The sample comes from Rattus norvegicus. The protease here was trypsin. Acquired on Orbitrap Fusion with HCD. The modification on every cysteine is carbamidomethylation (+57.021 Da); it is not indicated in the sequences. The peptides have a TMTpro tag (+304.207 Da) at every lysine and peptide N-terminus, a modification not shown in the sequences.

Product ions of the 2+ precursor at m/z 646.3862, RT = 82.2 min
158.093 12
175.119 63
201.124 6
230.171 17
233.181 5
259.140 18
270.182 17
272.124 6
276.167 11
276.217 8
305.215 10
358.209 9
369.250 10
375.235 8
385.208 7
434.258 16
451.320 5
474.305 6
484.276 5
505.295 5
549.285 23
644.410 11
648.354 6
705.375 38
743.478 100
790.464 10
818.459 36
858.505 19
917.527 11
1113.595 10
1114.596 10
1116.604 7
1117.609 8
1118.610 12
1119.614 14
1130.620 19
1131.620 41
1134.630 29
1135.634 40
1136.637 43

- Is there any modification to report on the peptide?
  No reportable modification.

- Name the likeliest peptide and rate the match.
  - EDVGLVVTR, highly likely, 90%

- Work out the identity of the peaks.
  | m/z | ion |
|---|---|
| 175.119 | y1 +R |
| 276.167 | y2 +T |
| 375.235 | y3 +V |
| 474.305 | y4 +V |
| 644.410 | y6 +GL |
| 743.478 | y7 +V |
| 858.505 | y8 +D |
| 434.258 | b1 +E |
| 549.285 | b2 +D |
| 648.354 | b3 +V |
| 705.375 | b4 +G |
| 818.459 | b5 +L |
| 917.527 | b6 +V |
| 158.093 | y1-17 |
| 259.140 | y2-17 |
| 358.209 | y3-17 |
| 790.464 | a5 |
| 201.124 | internal VT |
| 270.182 | internal VGL |
| 272.124 | internal DVG |
| 369.250 | internal VGLV |
| 385.208 | internal DVGL |
| 305.215 | cleaved tag |

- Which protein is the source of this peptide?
  Sortilin-related VPS10 domain containing receptor 2 (Sorcs2, D3ZW09), residues 987 to 995.

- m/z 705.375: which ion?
  m/z 705.375: b4, the first 4 residues (EDVG), charge 1+.

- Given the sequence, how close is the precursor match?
  The calculated value is m/z 646.3807, and the resulting error is +8.5 ppm.